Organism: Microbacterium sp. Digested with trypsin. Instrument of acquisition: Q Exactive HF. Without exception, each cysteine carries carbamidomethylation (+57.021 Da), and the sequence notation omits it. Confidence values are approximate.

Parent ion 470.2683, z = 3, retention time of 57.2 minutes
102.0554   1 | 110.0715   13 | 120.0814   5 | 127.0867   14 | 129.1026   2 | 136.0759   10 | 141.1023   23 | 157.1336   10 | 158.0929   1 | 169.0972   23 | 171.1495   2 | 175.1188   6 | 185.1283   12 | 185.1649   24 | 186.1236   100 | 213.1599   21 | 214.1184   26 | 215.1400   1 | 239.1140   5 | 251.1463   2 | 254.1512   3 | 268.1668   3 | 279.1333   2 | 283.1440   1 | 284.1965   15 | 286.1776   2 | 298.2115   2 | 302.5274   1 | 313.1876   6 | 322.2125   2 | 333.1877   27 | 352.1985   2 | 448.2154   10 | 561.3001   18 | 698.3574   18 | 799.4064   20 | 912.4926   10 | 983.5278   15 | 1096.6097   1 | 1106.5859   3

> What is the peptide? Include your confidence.
1) NVVLALTHLDGTR (99%)

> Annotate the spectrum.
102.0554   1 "?" | 110.0715   13 "H immonium" | 120.0814   5 "?" | 127.0867   14 "?" | 129.1026   2 "?" | 136.0759   10 "?" | 141.1023   23 "?" | 157.1336   10 "int(LA-CO)" | 158.0929   1 "y1-NH3" | 169.0972   23 "?" | 171.1495   2 "?" | 175.1188   6 "y1" | 185.1283   12 "int(LA)" | 185.1649   24 "int(VL-CO)" | 186.1236   100 "a2" | 213.1599   21 "int(VL)" | 214.1184   26 "b2" | 215.1400   1 "int(LT)" | 239.1140   5 "int(TH)" | 251.1463   2 "?" | 254.1512   3 "?" | 268.1668   3 "int(ALT-H2O)" | 279.1333   2 "?" | 283.1440   1 "?" | 284.1965   15 "int(VLA)" | 286.1776   2 "int(ALT)" | 298.2115   2 "int(LAL)" | 302.5274   1 "?" | 313.1876   6 "b3" | 322.2125   2 "?" | 333.1877   27 "y3" | 352.1985   2 "int(LTH)" | 448.2154   10 "y4" | 561.3001   18 "y5" | 698.3574   18 "y6" | 799.4064   20 "y7" | 912.4926   10 "y8" | 983.5278   15 "y9" | 1096.6097   1 "y10" | 1106.5859   3 "?"

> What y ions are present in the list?
y1, y3, y4, y5, y6, y7, y8, y9 and y10.